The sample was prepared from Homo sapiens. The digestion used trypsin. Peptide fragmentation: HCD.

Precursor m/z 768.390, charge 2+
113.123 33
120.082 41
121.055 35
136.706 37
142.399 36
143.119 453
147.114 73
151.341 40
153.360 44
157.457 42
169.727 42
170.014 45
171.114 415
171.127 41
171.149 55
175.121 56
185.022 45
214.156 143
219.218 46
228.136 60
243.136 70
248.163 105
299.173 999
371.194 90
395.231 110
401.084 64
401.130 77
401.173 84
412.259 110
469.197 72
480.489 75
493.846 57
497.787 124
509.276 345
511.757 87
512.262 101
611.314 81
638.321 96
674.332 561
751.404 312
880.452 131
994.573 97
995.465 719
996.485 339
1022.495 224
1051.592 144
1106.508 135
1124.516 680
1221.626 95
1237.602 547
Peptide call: AVQLEN(+0.98)ELENFTK (prob. 0.99)
PTMs: deamidation on N6
Molecular formula: C67H106N16O25
Theoretical neutral mass: 1534.7515 Da
Bond coverage: 10 of 12
Organism: Homo sapiens
Fragment ions:
113.123 33 ?
120.082 41 imm F
121.055 35 ?
136.706 37 ?
142.399 36 ?
143.119 453 a2
147.114 73 y1
151.341 40 ?
153.360 44 ?
157.457 42 ?
169.727 42 ?
170.014 45 ?
171.114 415 b2
171.127 41 ?
171.149 55 ?
175.121 56 ?
185.022 45 ?
214.156 143 ?
219.218 46 ?
228.136 60 internal-VQ
243.136 70 internal-LE
248.163 105 y2
299.173 999 b3
371.194 90 internal-QLE
395.231 110 y3
401.084 64 ?
401.130 77 ?
401.173 84 ?
412.259 110 b4
469.197 72 ?
480.489 75 ?
493.846 57 ?
497.787 124 ?
509.276 345 y4
511.757 87 ?
512.262 101 ?
611.314 81 ?
638.321 96 y5
674.332 561 y11-H2O++
751.404 312 y6
880.452 131 y7
994.573 97 ?
995.465 719 ?
996.485 339 ?
1022.495 224 ?
1051.592 144 ?
1106.508 135 y9-H2O
1124.516 680 y9
1221.626 95 ?
1237.602 547 y10